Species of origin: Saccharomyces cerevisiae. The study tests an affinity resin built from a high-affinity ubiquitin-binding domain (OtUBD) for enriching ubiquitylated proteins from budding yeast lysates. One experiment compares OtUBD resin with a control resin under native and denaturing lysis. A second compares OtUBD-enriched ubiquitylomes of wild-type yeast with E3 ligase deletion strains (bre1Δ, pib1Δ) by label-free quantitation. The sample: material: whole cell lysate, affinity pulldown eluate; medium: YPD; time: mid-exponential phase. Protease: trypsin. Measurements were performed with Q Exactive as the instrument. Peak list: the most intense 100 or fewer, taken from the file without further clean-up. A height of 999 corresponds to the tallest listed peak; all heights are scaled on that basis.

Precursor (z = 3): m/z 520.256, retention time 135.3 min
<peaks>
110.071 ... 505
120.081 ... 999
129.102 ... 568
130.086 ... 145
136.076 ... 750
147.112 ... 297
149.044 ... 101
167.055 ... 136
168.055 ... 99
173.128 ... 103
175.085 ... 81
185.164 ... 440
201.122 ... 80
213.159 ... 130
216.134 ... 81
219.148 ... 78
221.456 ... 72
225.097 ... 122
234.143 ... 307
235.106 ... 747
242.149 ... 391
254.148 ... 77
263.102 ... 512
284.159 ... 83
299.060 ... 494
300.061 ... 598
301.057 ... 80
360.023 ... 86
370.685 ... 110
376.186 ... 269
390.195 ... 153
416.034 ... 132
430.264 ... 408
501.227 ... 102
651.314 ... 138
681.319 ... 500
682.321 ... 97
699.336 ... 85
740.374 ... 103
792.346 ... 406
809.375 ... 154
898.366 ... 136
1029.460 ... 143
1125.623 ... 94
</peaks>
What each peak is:
ion	m/z
Imm-F	120.081
Imm-Y	136.076
a2	235.106
y1-H2O	129.102
b2	263.102
y5	681.319
y6-NH3	792.346
int(LQ)	242.149
y1	147.112
b3	376.186
y6	809.375
y3	390.195
y1-NH3	130.086
b5	651.314
y4-NH3	501.227
y5 isotope	682.321
Proposed sequence: DFLQFVQYQNEK (confident)
Mods: none | Formula: C72H103N17O22 | Share of listed intensity explained: 56% | Backbone bonds with an ion: 7 of 11 | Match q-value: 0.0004 | Source protein: Uncharacterized protein YMR160W (YMR160W, Q03823) | Measured neutral mass: 1557.746 Da